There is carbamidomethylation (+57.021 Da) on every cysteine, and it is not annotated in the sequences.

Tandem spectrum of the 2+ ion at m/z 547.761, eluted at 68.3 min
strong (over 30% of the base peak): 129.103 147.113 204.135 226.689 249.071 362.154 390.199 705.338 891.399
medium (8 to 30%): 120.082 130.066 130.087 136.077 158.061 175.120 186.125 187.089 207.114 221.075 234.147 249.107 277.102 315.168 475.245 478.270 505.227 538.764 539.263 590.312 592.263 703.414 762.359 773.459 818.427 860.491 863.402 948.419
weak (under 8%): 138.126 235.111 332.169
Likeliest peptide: unknown
Precursor neutral mass: 1093.507 Da

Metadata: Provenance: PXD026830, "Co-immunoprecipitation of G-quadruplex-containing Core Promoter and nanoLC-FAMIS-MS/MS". The sample material stems from Homo sapiens. Sample conditions: strain: HEK293T; material: nuclear extract; extract: pull-down with biotinylated G4-containing core promoter DNA; treatment: vehicle (DMSO). Digestion of the proteins employed trypsin. The mass spectrometer used was Orbitrap Exploris 480, with HCD as the fragmentation method.